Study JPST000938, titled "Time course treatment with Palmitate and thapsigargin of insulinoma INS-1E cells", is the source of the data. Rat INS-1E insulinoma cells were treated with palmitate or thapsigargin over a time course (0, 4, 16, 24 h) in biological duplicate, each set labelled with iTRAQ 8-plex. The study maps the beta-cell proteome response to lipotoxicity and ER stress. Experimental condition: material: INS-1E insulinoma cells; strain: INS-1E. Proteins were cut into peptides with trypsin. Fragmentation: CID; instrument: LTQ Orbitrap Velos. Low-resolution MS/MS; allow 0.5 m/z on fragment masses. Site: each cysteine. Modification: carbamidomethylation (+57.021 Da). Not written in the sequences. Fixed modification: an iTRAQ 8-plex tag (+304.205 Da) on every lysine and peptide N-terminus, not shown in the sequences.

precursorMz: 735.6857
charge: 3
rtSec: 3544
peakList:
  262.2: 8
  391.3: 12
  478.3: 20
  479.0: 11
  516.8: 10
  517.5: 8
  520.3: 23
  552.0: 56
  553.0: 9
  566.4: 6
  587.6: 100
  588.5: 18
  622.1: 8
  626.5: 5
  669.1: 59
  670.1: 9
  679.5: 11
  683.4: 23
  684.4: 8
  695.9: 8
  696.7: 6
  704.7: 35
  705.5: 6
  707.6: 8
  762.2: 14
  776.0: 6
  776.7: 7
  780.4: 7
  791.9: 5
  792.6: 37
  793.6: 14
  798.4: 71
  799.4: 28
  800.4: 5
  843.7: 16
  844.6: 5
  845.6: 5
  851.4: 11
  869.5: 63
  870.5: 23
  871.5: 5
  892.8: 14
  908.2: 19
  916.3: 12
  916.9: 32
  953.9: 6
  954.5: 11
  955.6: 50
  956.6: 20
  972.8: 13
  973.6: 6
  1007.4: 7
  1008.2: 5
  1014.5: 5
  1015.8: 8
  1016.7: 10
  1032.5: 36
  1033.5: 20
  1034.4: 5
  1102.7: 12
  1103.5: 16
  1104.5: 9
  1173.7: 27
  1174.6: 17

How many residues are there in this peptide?
Residue count: 15.

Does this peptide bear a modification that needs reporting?
Yes. The peptide carries the following: oxidation on M2.

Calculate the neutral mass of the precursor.
Applying (m/z − 1.00728) × 3 yields 2204.035 Da.

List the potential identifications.
NM(ox)LLYFAYADYEESR - 99%

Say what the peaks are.
y2 (262.2), y4 (520.3), y5 (683.4), y6 (798.4), y7 (869.5), y8 (1032.5), y8(2+) (516.8), y9 (1103.5), y11(2+) (707.6), b2 (566.4), b3 (679.5), b4 (792.6), b5 (955.6), b6 (1102.7), b7 (1173.7), b7(2+) (587.6), b8(2+) (669.1), b9(2+) (704.7), b10(2+) (762.2), b11(2+) (843.7), b12(2+) (908.2), b13(2+) (972.8), y6-H2O (780.4), y7-H2O (851.4), y8-H2O (1014.5), y3 or a1 (391.3), b6(2+) or y9(2+) (552.0), y5 M+1 (684.4), b4 M+1 (793.6), y6 M+1 (799.4), y7 M+1 (870.5), b5 M+1 (956.6), y8 M+1 (1033.5), y9 M+1 (1104.5), b7 M+1 (1174.6)